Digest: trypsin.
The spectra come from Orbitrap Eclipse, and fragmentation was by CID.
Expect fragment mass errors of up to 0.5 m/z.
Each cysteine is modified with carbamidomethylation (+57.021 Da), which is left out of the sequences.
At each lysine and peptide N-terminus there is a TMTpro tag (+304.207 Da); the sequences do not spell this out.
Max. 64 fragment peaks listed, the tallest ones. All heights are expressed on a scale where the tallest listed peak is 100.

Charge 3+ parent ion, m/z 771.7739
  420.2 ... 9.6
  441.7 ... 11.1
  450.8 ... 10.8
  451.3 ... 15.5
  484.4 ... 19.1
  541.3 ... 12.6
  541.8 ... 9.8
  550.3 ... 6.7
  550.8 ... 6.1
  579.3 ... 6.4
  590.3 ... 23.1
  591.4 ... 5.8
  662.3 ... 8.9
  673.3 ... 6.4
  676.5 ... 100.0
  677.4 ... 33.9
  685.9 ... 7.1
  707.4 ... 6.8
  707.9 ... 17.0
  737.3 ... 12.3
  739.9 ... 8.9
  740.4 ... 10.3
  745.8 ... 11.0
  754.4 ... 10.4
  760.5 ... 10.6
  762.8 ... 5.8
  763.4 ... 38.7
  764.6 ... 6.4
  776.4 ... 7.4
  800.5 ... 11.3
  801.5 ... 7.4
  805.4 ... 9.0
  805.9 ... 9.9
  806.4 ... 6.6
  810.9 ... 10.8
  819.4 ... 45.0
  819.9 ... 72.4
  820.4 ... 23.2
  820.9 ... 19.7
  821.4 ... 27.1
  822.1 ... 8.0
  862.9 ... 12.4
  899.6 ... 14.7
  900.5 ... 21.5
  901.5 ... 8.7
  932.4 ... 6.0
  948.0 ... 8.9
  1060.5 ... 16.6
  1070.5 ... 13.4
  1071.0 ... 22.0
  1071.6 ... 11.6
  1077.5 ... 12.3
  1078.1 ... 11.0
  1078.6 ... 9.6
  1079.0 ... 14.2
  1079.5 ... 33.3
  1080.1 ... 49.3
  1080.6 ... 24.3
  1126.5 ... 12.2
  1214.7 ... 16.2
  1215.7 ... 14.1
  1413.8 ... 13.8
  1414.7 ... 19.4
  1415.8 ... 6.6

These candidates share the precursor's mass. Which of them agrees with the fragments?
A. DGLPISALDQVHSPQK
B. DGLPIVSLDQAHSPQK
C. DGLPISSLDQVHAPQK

Answer: B
Matched fragment ions of the b and y series: 16 for A, 20 for B and 10 for C.

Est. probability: 99%
Explained peaks:
420.2	b1
450.8	y5++ or b6++
451.3	y1
579.3	y2
590.3	b3
591.4	b3 iso1
676.5	y3
677.4	y3 iso1
707.4	b11++
763.4	y4
764.6	y4 iso1
776.4	b12++
800.5	b5
801.5	b5 iso1
819.9	b13++
862.9	y13++
899.6	b6
900.5	y5
901.5	y5 iso1
932.4	b15++
948.0	y15++
1214.7	b9 or y8
1413.8	b11
1414.7	y10
1415.8	y10 iso1